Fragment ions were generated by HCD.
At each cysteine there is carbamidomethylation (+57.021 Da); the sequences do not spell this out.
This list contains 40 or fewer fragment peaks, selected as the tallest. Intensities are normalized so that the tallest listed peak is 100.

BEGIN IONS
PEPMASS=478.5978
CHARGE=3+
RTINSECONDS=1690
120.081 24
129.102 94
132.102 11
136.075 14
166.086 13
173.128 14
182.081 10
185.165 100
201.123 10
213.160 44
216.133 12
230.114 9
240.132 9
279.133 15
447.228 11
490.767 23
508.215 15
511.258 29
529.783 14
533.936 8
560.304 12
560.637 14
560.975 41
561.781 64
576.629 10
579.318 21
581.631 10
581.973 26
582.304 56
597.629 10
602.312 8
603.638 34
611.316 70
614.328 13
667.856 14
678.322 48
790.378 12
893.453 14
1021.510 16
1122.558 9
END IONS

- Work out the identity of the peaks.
  508.215 is y4; 678.322 is y6 +GI; 893.453 is y8 +SK; 447.228 is y8(2+); 1021.510 is y10 +GA; 511.258 is y10(2+); 1122.558 is y11 +T; 561.781 is y11(2+); 611.316 is y12(2+) +V; 667.856 is y13(2+) +I; 213.160 is b2 +VI; 614.328 is y6-64; 529.783 is y11-64(2+); 579.318 is y12-64(2+); 602.312 is y12-18(2+); 185.165 is a2; 173.128 is int. VT-28; 201.123 is int. VT; 216.133 is int. SK; 230.114 is int. TGA

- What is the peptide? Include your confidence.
  VIVTGASKGIGREM[+15.9949] (confidence 0.99)

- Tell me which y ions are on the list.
  y4, y6, y8, y10, y11, y12 and y13.

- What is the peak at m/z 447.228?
  The peak at m/z 447.228 belongs to y8(2+), i.e. the last 8 residues (SKGIGREM), charge 2+.

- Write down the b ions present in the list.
  b2.

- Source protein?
  11-beta-hydroxysteroid dehydrogenase 1 (HSD11B1, P28845), residues 37 to 50.